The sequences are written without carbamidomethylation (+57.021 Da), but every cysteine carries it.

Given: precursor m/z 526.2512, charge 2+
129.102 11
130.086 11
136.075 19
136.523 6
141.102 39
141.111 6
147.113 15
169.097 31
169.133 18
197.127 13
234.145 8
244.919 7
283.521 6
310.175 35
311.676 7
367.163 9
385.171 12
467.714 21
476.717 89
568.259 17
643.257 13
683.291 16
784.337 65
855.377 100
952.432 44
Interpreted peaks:
* 147.11 = y1
* 310.18 = y2
* 568.26 = y4
* 683.29 = y5
* 784.34 = y6
* 855.38 = y7
* 952.43 = y8
* 476.72 = y8++
* 197.13 = b2
* 129.10 = y1-H2O
* 130.09 = y1-NH3
* 467.71 = y8-H2O++
* 169.13 = a2
* 141.10 = int(PA-CO)
* 169.10 = int(PA)
* 385.17 = int(PATD)
* 643.26 = int(PATDEE)
* 136.08 = imm(Y)
Proposed sequence: VPATDEEYK
Probability: 99%
Molecular formula: C46H70N10O18
Precursor error: +0.8 ppm
Intensity explained: 92%
Bond coverage: 7 of 8
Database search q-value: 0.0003
Neutral mass: 1050.488 Da
Order not shown by the fragments: none

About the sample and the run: Enzymatic digestion was performed using trypsin. Precursors were fragmented using HCD; instrument: Q Exactive HF.